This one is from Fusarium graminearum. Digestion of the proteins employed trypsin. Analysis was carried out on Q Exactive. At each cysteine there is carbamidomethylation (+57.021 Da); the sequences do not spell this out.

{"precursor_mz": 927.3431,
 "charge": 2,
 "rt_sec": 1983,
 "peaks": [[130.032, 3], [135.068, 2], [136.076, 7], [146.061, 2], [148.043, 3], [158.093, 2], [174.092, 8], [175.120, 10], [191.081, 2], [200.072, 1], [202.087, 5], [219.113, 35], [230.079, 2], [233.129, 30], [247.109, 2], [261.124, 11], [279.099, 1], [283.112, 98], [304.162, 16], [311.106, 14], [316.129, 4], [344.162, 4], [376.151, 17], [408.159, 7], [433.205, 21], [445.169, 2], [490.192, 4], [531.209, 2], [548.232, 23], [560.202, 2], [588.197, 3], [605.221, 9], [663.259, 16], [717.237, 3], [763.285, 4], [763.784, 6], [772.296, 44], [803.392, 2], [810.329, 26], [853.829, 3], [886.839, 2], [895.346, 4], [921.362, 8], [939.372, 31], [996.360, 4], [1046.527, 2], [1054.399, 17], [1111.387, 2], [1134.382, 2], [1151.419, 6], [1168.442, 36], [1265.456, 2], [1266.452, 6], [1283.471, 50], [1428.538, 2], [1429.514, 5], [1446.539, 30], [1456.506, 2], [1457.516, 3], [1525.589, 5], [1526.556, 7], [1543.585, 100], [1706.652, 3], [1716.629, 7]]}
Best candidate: M(ox)YPYDNDEFDDEER
Estimated probability: 99%
Error: -0.9 ppm
Intensity explained: 87%
Cleavages seen: 13 of 13
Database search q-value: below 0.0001
Protein match: Septin-type G domain-containing protein (FUG_LOCUS355997, A0A2H3FXA9)
Order taken from the database: none
Marked peaks: imm(Y) = 136.076, y1-17 = 158.093, y1 = 175.120, int. DN = 230.079, int. YP-28 = 233.129, b2-64 = 247.109, int. YP = 261.124, int. YD = 279.099, a2 = 283.112, y2 = 304.162, b2 = 311.106, b3-64 = 344.162, int. PYD = 376.151, b3 = 408.159, y3 = 433.205, int. PYDN = 490.192, y4-17 = 531.209, y4 = 548.232, int. PYDND = 605.221, y5 = 663.259, y12-18(2+) = 763.285, y12-17(2+) = 763.784, y12(2+) = 772.296, y6 = 810.329, y13(2+) = 853.829, precursor-64(2+) = 895.346, y7-18 = 921.362, y7 = 939.372, y8 = 1054.399, y9-17 = 1151.419, y9 = 1168.442, y10-18 = 1265.456, y10-17 = 1266.452, y10 = 1283.471, y11-17 = 1429.514, y11 = 1446.539, y12-18 = 1525.589, y12-17 = 1526.556, y12 = 1543.585, y13 = 1706.652